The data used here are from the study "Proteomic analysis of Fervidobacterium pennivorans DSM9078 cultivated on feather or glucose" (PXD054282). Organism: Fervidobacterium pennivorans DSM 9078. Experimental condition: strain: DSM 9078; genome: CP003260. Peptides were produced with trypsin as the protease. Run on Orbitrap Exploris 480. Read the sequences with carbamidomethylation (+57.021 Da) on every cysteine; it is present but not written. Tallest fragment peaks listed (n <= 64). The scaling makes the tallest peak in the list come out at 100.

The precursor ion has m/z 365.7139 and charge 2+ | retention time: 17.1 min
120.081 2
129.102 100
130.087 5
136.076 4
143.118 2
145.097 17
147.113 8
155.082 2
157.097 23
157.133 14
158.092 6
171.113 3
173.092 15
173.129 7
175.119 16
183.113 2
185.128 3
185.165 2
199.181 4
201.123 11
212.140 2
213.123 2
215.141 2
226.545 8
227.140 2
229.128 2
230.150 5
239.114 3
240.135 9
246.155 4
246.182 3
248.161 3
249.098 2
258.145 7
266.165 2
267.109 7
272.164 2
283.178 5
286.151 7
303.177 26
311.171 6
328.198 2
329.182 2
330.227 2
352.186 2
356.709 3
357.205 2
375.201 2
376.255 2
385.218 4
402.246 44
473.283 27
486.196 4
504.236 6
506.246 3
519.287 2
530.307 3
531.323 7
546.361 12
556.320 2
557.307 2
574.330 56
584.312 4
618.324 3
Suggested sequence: GVTAVGAR, 99%
Formula: C30H55N11O10
Precursor error: -0.1 ppm
Intensity explained: 75%
Bonds covered: 6 of 7
Termini: one end was not made by the enzyme
Order not shown by the fragments: G1-V2
What each peak is: y1 175.119; y2 246.155; y3 303.177; y4 402.246; y5 473.283; y6 574.330; b2 157.097; b3 258.145; b4 329.182; y1-NH3 158.092; y2-NH3 229.128; y3-NH3 286.151; y4-NH3 385.218; y6-NH3 557.307; y7-H2O^2+ 328.198; b3-H2O 240.135; b4-H2O 311.171; a2 129.102; a3 230.150; precursor-H2O^2+ 356.709; int AV-CO 143.118; int TA-CO 145.097; int TA-H2O 155.082; int AV 171.113; int TA 173.092; int VT-CO 173.129; int VT-H2O 183.113; int VT 201.123